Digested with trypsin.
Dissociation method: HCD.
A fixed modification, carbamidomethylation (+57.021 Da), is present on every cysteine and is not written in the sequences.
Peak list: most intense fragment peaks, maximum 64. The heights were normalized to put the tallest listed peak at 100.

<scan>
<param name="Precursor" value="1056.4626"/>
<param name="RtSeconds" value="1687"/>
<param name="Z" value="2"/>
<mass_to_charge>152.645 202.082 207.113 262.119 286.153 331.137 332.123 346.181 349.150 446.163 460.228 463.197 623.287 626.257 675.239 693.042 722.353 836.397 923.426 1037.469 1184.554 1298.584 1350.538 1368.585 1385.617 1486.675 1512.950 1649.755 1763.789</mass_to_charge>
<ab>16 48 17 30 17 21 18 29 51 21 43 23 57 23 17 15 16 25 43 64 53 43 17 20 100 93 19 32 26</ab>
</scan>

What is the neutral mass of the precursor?
It is 2110.911 Da, since (m/z − 1.00728) × 2 gives that value.

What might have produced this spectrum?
{"NSFNYTSNFNSNVYNGNR": "99%"}

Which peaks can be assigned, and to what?
* 1385.617 = y12
* 1486.675 = y13
* 1037.469 = y9
* 623.287 = y5
* 1184.554 = y10
* 349.150 = b3
* 202.082 = b2
* 1298.584 = y11
* 923.426 = y8
* 460.228 = y4
* 1649.755 = y14
* 262.119 = internal FN
* 346.181 = y3
* 1763.789 = y15
* 836.397 = y7
* 463.197 = b4
* 626.257 = b5
* 446.163 = b4-NH3
* 331.137 = b3-H2O
* 1368.585 = y12-NH3
* 332.123 = b3-NH3
* 722.353 = y6

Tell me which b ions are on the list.
b2, b3, b4 and b5.